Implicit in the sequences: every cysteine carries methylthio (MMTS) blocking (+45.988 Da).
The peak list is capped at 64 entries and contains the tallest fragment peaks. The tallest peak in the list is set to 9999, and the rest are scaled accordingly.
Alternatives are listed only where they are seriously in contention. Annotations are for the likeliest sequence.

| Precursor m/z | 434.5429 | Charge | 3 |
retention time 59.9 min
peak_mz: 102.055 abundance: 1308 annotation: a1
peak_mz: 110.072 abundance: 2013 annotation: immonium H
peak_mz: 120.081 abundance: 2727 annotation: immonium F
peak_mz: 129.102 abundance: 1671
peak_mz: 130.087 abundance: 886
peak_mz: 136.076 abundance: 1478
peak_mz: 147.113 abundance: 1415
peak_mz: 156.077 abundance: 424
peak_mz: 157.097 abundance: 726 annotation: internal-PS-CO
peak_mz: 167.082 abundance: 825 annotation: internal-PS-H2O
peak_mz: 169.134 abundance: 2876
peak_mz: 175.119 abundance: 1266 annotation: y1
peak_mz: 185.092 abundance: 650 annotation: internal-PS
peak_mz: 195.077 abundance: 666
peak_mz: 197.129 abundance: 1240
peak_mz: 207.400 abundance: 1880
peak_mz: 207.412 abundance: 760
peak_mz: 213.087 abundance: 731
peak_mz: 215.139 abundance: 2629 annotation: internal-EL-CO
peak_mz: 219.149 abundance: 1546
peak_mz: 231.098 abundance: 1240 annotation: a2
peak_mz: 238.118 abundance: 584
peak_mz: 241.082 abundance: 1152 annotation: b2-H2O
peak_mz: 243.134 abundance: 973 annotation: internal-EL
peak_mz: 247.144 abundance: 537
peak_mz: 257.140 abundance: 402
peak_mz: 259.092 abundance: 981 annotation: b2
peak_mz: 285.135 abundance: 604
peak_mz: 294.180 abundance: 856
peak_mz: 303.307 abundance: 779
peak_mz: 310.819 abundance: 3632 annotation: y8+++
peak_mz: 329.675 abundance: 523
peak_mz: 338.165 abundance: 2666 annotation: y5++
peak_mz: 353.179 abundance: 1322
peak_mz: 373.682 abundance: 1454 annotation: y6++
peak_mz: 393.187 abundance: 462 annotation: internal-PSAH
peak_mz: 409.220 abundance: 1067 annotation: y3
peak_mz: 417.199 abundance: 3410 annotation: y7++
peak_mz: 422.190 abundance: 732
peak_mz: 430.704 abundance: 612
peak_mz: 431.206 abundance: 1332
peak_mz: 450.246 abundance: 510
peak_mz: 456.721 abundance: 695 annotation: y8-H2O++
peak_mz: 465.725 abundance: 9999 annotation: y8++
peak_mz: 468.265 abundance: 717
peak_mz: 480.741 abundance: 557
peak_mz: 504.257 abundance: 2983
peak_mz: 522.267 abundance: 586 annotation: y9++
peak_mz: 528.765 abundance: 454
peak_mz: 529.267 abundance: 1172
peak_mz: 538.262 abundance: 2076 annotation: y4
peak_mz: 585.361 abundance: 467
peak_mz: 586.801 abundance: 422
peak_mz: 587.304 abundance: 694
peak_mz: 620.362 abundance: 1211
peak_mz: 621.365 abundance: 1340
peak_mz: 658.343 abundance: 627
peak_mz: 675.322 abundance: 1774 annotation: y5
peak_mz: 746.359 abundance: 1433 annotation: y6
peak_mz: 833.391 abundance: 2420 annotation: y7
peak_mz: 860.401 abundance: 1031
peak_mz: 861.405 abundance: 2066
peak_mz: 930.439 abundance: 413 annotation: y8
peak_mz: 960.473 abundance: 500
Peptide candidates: {"EELPSAHESFR": "firm, 99%"}
Mods: none
Molecular formula: C56H84N16O20
Monoisotopic mass: 1300.6048 Da
Precursor error: +1.6 ppm
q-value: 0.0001
Precursor neutral mass: 1300.607 Da

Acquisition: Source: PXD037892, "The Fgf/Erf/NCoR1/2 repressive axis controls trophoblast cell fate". Species of origin: Mus musculus. Conditions of this sample: strain: TSGFP trophoblast stem cell line; material: trophoblast stem cells; genotype: Tbl1x-3xFlag overexpression; treatment: PD0325901; dose: 3 µM; extract: anti-FLAG co-immunoprecipitation of nuclear extract, on-bead digest; method: Q Exactive HF. The peptides result from digestion with trypsin. The fragments were produced by HCD.